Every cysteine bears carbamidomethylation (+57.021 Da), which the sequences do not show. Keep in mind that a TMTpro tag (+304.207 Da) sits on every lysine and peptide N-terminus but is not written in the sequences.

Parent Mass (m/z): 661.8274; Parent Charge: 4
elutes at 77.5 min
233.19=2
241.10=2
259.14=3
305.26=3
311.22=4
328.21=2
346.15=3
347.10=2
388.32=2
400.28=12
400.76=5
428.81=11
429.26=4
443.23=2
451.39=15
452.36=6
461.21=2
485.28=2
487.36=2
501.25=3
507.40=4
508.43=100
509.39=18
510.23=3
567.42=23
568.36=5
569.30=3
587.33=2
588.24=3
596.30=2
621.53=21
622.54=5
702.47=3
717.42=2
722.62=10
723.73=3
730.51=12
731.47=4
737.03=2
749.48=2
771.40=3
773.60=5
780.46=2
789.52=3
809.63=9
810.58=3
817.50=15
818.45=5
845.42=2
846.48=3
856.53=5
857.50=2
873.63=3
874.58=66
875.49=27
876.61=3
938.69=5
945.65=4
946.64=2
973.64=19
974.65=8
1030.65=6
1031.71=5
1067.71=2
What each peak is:
508.43  y2
874.58  b5
875.49  b5 M+1
567.42  b2
621.53  y3
973.64  b6
509.39  y2 M+1
817.50  b4
451.39  y1
730.51  b3
722.62  y4
809.63  y5
974.65  b6 M+1
1030.65  b7
818.45  b4 M+1
856.53  b5-H2O
938.69  y6
568.36  b2 M+1
622.54  y3 M+1
731.47  b3 M+1
702.47  a3
810.58  y5 M+1
723.73  y4 M+1
1067.71  y7
857.50  b5-H2O M+1
Top candidate: FDYSGVGSSDGNSEESTLGK - 0.99
Modifications: only the fixed ones
Monoisotopic mass: 2643.2797 Da
Mass error: +0.3 ppm
Intensity explained: 75%
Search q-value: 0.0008
Protein: Palmitoyl-protein thioesterase ABHD10, mitochondrial (ABHD10, Q9NUJ1)
Residues: 110-129
Species: Homo sapiens
Measured neutral mass: 2643.280 Da

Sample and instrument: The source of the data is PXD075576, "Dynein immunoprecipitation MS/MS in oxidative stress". The sample analysed here came from Homo sapiens. The digestion used trypsin. Mass spectrometer: Orbitrap Eclipse. Fragmentation method: HCD. Low-resolution MS/MS; allow 0.5 m/z on fragment masses.